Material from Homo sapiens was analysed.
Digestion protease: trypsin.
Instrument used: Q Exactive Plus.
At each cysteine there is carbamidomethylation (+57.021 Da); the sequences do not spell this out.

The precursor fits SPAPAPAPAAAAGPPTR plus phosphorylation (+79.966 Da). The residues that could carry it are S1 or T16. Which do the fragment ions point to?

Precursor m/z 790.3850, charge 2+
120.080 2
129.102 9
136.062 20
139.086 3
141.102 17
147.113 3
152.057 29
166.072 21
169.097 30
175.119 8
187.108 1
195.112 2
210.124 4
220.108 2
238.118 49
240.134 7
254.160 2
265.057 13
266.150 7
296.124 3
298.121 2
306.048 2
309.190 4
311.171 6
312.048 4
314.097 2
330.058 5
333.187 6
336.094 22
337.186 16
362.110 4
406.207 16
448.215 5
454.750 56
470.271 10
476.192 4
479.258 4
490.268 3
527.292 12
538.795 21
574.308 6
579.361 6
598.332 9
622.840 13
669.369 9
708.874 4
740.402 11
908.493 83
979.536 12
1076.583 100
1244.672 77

The position is S1, as in S[Phospho]PAPAPAPAAAAGPPTR. Checked against y10 at 908.493, y12 at 1076.583 and y14 at 1244.672: S1 fits, no fit for T16.

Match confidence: 0.99
Annotation: 175.119: y1; 470.271: y4; 527.292: y5; 598.332: y6; 669.369: y7; 740.402: y8; 908.493: y10; 454.750: y10(2+); 979.536: y11; 490.268: y11(2+); 1076.583: y12; 538.795: y12(2+); 574.308: y13(2+); 1244.672: y14; 622.840: y14(2+); 265.057: b2; 336.094: b3; 238.118: b3-H3PO4; 406.207: b5-H3PO4; 141.102: internal-PA-CO; 169.097: internal-PA; 195.112: internal-PP; 240.134: internal-APA; 266.150: internal-PAP; 311.171: internal-APAA; 337.186: internal-PAPA; 479.258: internal-PAPAAA